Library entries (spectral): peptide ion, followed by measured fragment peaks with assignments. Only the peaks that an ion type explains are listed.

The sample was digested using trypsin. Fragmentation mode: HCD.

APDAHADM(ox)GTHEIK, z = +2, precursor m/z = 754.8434
[260.20:30] y2
[284.12:27] b3
[355.16:14] b4
[371.23:19] y3-H2O
[464.22:20] a5
[474.20:14] b5-H2O
[492.22:32] b5
[526.30:14] y4
[563.25:19] b6
[613.28:26] y11++
[625.24:87] b12++
[670.80:20] y12++
[678.28:16] b7
[681.79:16] b13++
[719.31:21] y13++
[722.84:100] precursor-CH4SO++
[767.40:14] y7-CH4SO
[882.43:17] y8-CH4SO
[953.46:33] y9-CH4SO
[1017.46:20] y9
Confidence in the match: 99%

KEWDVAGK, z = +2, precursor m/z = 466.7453
[84.08:45] Imm-K-NH3
[129.10:100] y1-H2O
[130.09:47] y1-NH3
[147.11:61] y1
[204.13:22] y2
[240.13:25] b2-H2O
[275.17:20] y3
[374.24:27] y4
[458.23:16] precursor-NH3++
[458.74:16] precursor-NH3++ 13C
[675.35:26] y6
[804.39:27] y7
Confidence in the match: 99%

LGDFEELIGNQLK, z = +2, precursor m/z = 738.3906
[120.08:67] Imm-F
[129.10:26] y1-H2O
[143.12:23] a2
[147.11:36] y1
[171.11:26] b2
[242.15:22] int(QL)
[243.13:36] int(EL)
[260.20:20] y2
[277.12:28] int(FE)
[286.14:67] b3
[328.19:27] y6-NH3++
[559.32:100] y5
[672.40:76] y6
[691.29:23] b6
[785.48:64] y7
[914.52:76] y8
[1043.56:55] y9
[1190.64:21] y10
[1362.69:37] y12
Confidence in the match: 99%

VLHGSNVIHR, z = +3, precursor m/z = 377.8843
[86.10:37] Imm-L/I
[110.07:68] Imm-H
[175.12:100] y1
[185.16:25] a2
[195.09:17] int(HG)
[251.15:31] int(LH)
[312.18:78] y2
[350.22:13] b3
[396.16:22] int(HGSN)
[425.26:57] y3
[460.24:14] y8++
[524.33:10] y4
[782.42:40] y7
Confidence in the match: 99%